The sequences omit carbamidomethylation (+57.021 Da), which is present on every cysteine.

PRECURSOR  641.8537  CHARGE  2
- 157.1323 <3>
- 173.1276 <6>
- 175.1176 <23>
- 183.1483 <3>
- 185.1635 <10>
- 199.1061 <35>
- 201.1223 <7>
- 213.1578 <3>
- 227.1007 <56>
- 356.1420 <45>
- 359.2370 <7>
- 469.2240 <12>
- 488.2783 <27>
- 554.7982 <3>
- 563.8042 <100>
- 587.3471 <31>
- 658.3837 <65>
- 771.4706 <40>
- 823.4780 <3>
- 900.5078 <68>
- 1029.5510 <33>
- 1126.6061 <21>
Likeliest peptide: GVPEELAVEALR [0.99]
PTMs: none
Mass error: -0.0 ppm
Intensity explained: 94%
Observed mass: 1281.693 Da
Fragment assignments:
ion	m/z
y1	175.1176
y3	359.2370
y4	488.2783
y5	587.3471
y6	658.3837
y7	771.4706
y8	900.5078
y9	1029.5510
y10	1126.6061
y10++	563.8042
y10-H2O++	554.7982
PE-CO internal	199.1061
PE internal	227.1007
PEE internal	356.1420
PEEL internal	469.2240

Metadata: Enzyme used for proteolysis: trypsin. The instrument in this experiment was Q Exactive.